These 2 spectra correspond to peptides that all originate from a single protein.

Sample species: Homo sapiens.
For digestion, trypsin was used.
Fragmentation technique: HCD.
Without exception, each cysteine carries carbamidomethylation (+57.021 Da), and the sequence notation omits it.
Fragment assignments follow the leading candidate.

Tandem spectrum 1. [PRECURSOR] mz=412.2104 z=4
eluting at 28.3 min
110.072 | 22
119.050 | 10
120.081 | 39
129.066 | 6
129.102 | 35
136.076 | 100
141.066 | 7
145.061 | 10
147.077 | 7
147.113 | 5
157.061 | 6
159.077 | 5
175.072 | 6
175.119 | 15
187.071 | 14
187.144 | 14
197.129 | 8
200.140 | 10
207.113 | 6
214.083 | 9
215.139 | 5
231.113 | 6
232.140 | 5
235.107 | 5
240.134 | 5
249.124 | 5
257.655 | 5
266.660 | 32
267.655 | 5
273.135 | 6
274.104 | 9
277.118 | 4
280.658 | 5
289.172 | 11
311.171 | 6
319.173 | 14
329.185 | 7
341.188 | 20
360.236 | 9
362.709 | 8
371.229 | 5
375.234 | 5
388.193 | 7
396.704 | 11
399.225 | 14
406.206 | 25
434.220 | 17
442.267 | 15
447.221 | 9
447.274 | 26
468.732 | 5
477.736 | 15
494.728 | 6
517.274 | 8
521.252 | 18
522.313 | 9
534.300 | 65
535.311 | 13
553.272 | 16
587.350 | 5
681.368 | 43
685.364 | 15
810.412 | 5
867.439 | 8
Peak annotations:
m/z 147.113: y1 +K
m/z 360.236: y3 +GR
m/z 534.300: y5 +SS
m/z 267.655: y5^2
m/z 681.368: y6 +F
m/z 341.188: y6^2
m/z 810.412: y7 +E
m/z 867.439: y8 +G
m/z 434.220: y8^2
m/z 477.736: y9^2 +S
m/z 521.252: y10^2 +S
m/z 200.140: b2 +AK
m/z 329.185: b3 +E
m/z 442.267: b4 +L
m/z 129.102: y1-H2O
m/z 517.274: y5-NH3
m/z 396.704: y7-H2O^2
m/z 468.732: y9-H2O^2
m/z 311.171: b3-H2O
m/z 145.061: int(SG)
m/z 147.077: int(SS-CO)
m/z 157.061: int(SS-H2O)
m/z 159.077: int(GE-CO)
m/z 175.072: int(SS)
m/z 187.071: int(GE)
m/z 207.113: int(FS-CO)
m/z 235.107: int(FS)
m/z 249.124: int(EF-CO)
m/z 274.104: int(SGE)
m/z 277.118: int(EF)
m/z 371.229: int(KEL)
m/z 388.193: int(SSGR)
m/z 120.081: imm F
m/z 136.076: imm Y
What it could be:
1) AKELYSSGEFSSGRK: 0.99

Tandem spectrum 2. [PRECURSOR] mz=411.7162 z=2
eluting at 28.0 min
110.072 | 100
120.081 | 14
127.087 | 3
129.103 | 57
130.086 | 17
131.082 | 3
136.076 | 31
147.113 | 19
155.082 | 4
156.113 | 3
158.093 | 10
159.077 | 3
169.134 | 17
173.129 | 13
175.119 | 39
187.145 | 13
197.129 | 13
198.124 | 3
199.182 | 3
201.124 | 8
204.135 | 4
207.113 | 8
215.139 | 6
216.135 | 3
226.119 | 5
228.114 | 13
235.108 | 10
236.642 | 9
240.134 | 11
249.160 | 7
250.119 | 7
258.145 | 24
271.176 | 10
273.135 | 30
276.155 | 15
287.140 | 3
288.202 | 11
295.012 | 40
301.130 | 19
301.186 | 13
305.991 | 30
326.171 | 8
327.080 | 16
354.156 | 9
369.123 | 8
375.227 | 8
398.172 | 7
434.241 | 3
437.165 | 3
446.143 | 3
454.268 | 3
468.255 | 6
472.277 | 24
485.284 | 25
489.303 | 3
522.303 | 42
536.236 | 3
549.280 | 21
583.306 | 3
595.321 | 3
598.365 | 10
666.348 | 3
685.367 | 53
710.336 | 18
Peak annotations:
m/z 175.119: y1 +R
m/z 288.202: y2 +L
m/z 522.303: y4 +AY
m/z 685.367: y5 +Y
m/z 301.130: b2 +HY
m/z 158.093: y1-NH3
m/z 271.176: y2-NH3
m/z 434.241: y3-NH3
m/z 354.156: b3-H2O
m/z 273.135: a2
m/z 398.172: int(YAY)
m/z 110.072: imm H
m/z 136.076: imm Y
What it could be:
1) HYAYLR: 0.90

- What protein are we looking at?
  Integrator complex subunit 4 (INTS4, Q96HW7).

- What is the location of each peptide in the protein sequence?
  AKELYSSGEFSSGRK (339-353), HYAYLR (572-577).

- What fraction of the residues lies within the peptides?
  Coverage 2% (21/963 residues).